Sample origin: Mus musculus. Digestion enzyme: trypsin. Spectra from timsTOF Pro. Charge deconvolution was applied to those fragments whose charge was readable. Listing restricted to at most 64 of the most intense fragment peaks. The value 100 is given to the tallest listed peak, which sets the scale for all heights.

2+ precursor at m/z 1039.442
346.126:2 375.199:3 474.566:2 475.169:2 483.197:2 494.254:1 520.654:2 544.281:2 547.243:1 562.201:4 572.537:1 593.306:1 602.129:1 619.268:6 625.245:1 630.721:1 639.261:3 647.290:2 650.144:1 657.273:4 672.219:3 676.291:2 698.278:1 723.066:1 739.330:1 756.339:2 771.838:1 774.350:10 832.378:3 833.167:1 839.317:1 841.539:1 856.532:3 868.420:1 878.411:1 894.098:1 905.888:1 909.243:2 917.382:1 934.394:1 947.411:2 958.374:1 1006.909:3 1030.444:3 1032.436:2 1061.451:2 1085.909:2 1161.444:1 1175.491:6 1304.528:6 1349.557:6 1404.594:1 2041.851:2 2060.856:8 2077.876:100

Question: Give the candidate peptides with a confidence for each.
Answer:
1) TEDESLVENNDNVDEEAR | 99%

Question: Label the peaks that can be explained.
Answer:
| m/z | ion |
|---|---|
| 2077.876 | p+ |
| 774.350 | b7+ |
| 619.268 | y5+ |
| 1304.528 | y11+ |
| 1175.491 | y10+ |
| 657.273 | b6-H2O+ |
| 562.201 | b5+ |
| 375.199 | y3+ |
| 832.378 | y7+ |
| 1030.444 | p-H2O++ |
| 1061.451 | y9+ |
| 346.126 | b3+ |
| 475.169 | b4+ |
| 756.339 | b7-H2O+ |
| 947.411 | y8+ |

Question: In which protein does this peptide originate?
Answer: Nuclear autoantigenic sperm protein (Nasp, Q99MD9), residues 123 to 140.

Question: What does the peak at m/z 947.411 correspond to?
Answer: You are looking at y8+ at m/z 947.411, which corresponds to the last 8 residues (DNVDEEAR), charge 1+.

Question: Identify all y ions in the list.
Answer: y3, y5, y7, y8, y9, y10 and y11.

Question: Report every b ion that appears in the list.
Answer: b3, b4, b5 and b7.